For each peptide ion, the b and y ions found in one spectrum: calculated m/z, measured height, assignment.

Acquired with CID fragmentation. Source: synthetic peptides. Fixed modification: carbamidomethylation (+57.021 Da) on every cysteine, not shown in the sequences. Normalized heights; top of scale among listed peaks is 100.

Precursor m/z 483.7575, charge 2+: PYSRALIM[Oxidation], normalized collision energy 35
166.053 40 y1
261.123 25 b2
279.137 29 y2
344.692 14 b6++
348.155 2 b3
353.699 1 y6++
392.221 5 y3
401.235 24 b7++
435.231 2 y7++
463.258 3 y4
504.257 5 b4
575.294 5 b5
619.360 4 y5
688.378 54 b6
706.392 100 y6
801.462 93 b7
869.455 23 y7

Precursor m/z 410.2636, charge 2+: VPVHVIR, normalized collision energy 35
175.119 2 y1
197.128 7 b2
262.669 8 y4++
288.203 3 y2
296.197 3 b3
312.203 10 y5++
360.729 100 y6++
387.271 7 y3
433.256 3 b4
524.330 19 y4
532.324 1 b5
623.399 18 y5
645.408 2 b6
720.452 6 y6

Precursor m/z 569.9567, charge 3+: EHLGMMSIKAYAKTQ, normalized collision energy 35
248.124 4 y2
267.109 7 b2
305.663 1 y5++
341.182 2 y6++
376.219 2 y3
380.193 7 b3
405.229 9 y7++
447.256 7 y4
461.771 2 y8++
505.287 8 y9++
514.257 2 b9++
549.775 13 b10++
570.808 1 y10++
610.320 11 y5
631.307 1 b11++
636.328 11 y11++
664.839 92 y12++
666.826 4 b12++
681.357 23 y6
699.295 3 b6
721.381 100 y13++
730.873 3 b13++
781.397 40 b14++
789.910 2 y14++
809.452 4 y7
899.411 2 b8
1009.568 2 y9